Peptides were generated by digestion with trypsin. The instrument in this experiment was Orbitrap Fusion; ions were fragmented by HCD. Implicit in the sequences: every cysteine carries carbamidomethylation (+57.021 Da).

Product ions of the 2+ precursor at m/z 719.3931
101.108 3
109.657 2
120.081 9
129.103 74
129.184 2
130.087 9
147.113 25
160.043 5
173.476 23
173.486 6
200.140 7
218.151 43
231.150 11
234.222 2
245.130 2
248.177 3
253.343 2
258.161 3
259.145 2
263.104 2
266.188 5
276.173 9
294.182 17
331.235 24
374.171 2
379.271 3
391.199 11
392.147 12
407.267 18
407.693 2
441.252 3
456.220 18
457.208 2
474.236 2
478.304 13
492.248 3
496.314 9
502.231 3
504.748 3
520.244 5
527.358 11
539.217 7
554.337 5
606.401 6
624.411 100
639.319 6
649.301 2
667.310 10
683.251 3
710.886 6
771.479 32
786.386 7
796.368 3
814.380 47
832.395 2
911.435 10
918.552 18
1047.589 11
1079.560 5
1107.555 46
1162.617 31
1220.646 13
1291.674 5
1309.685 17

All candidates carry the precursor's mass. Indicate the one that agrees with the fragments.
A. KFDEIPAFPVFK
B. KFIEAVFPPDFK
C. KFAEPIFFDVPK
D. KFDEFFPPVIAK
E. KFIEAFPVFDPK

D - KFDEFFPPVIAK. Count of matched b and y ions: 10 for A, 6 for B, 5 for C, 22 for D and 5 for E.

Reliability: 99%
Labelled peaks: y1 +K = 147.113, y2 +A = 218.151, y3 +I = 331.235, y5 +PV = 527.358, y6 +P = 624.411, y7 +F = 771.479, y8 +F = 918.552, y9 +E = 1047.589, y10 +D = 1162.617, y11 +F = 1309.685, b2 +KF = 276.173, b3 +D = 391.199, b4 +E = 520.244, b5 +F = 667.310, b6 +F = 814.380, b6++ = 407.693, b7 +P = 911.435, b7++ = 456.220, b8++ +P = 504.748, b9 +V = 1107.555, b10 +I = 1220.646, b11 +A = 1291.674, y1-H2O = 129.103, y1-NH3 = 130.087, y2-H2O = 200.140, b2-H2O = 258.161, b2-NH3 = 259.145, b3-NH3 = 374.171, b4-H2O = 502.231, b5-H2O = 649.301, b6-H2O = 796.368, a1 = 101.108, a2 = 248.177, a4 = 492.248, a5 = 639.319, a6 = 786.386, a9 = 1079.560, p-NH3++ = 710.886, internal-FP = 245.130, internal-FD = 263.104, internal-PPV = 294.182, internal-FDE = 392.147, internal-PPVI = 407.267, internal-FPPV = 441.252, internal-PPVIA = 478.304, internal-FDEF = 539.217, imm. F = 120.081